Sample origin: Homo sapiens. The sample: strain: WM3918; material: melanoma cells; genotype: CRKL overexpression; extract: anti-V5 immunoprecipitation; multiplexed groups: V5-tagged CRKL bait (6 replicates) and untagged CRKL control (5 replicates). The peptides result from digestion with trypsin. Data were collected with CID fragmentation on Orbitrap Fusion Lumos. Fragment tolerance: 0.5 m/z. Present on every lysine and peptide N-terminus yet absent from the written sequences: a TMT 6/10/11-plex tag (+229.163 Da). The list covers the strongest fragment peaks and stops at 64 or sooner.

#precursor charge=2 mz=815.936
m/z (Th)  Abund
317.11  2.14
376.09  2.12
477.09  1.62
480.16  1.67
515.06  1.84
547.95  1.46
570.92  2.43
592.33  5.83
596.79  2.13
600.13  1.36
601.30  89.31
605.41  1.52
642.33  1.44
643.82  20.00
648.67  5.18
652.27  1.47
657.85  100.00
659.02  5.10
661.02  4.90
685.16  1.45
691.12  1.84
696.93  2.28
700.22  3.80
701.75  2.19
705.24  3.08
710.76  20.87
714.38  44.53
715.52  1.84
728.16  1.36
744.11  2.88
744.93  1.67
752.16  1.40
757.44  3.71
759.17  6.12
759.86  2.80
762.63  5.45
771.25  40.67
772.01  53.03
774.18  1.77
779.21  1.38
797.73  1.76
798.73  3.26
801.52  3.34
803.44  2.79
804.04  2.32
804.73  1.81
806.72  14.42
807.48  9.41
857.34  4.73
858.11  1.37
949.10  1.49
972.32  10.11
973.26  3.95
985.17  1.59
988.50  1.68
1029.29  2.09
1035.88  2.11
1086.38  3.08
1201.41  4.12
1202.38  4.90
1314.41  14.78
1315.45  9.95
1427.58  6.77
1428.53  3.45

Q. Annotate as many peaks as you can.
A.
y3 +INA	317.11
b2 +HL	480.16
b4 +YT	744.11
b5 +L	857.34
b6 +D	972.32
b7 +G	1029.29
b8 +G	1086.38
b9 +D	1201.41
b9++	601.30
b10 +I	1314.41
b10++	657.85
b11 +I	1427.58
b11++	714.38
b12++ +N	771.25
precursor-H2O++	806.72
b4 13C	744.93
b6 13C	973.26
b10 13C	1315.45
b11 13C	1428.53

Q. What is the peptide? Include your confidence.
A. HLYTLDGGDIINA
Match confidence: 99%
Alternatives: none close

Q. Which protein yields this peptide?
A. Small ribosomal subunit protein RACK1 (RACK1, P63244), residues 226 to 238.

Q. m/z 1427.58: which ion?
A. You are looking at b11 at m/z 1427.58, which corresponds to the first 11 residues (HLYTLDGGDII), charge 1+.

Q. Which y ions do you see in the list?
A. y3.